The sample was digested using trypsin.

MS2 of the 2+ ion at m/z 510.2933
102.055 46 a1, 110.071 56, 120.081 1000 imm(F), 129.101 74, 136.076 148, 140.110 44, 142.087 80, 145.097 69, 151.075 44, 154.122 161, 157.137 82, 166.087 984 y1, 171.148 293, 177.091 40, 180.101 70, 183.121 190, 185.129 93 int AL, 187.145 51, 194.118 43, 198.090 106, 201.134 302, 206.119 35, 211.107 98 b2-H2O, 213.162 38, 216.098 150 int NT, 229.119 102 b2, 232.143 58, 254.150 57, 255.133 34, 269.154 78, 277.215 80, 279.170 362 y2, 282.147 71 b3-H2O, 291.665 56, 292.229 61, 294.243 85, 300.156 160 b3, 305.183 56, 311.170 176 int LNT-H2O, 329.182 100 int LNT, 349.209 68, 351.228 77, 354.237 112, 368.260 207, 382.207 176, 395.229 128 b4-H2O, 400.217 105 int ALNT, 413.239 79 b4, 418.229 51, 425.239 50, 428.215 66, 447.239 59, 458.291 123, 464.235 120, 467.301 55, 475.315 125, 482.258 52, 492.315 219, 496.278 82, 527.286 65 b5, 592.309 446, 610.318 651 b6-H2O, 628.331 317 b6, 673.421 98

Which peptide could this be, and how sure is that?
#1 EVALNTIIF - 99%

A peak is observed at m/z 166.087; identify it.
That's y1 at m/z 166.087, in other words the last residue (F), charge 1+.

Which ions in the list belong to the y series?
y1 and y2.

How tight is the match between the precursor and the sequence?
The error is +2.1 ppm, given a calculated m/z of 510.2922.